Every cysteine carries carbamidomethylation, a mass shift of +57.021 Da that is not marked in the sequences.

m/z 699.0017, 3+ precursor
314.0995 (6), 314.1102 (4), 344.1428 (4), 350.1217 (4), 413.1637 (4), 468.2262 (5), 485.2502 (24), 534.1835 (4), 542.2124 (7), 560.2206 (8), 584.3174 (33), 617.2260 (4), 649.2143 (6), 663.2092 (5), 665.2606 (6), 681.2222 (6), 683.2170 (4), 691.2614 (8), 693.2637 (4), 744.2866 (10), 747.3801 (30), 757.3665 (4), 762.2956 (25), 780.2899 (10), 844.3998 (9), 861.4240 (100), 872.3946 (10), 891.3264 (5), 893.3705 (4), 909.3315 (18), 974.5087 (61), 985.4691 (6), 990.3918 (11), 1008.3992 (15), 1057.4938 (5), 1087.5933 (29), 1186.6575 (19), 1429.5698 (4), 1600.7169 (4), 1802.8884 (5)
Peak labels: b3+ at 344.14, internal-MAM[Oxidation] at 350.12, b4-H2O+ at 413.16, y3-NH3+ at 468.23, y3+ at 485.25, b5-H2O+ at 542.21, b5+ at 560.22, y4+ at 584.32, b6+ at 691.26, b7-H2O+ at 744.29, y5+ at 747.38, b7+ at 762.30, y6-NH3+ at 844.40, y6+ at 861.42, b8-H2O+ at 891.33, b8+ at 909.33, y7+ at 974.51, b9-H2O+ at 990.39, b9+ at 1008.40, y8+ at 1087.59, y9+ at 1186.66
Top hit: DLDSEMAM[Oxidation]VLINYVYFR
Assignment confidence: 99%
Alternative assignments: n/a
Mods: oxidation on M8 | Formula: C94H143N21O29S2 | Explained intensity: 81% | Cleavages seen: 11 of 16 | Source protein: Serpin family A member 4 (LOC116046957, A0A8C9YKM6) | Protein positions: 189-205 | Precursor neutral mass: 2093.983 Da | Order taken from the database: D1-D3, S4-E5, Y15-R17

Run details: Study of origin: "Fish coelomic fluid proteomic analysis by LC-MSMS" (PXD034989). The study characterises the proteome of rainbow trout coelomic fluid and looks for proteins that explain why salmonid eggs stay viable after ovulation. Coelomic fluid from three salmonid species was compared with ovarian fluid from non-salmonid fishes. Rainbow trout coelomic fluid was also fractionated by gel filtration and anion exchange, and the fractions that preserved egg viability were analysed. Proteolysis: trypsin. Run on timsTOF Pro.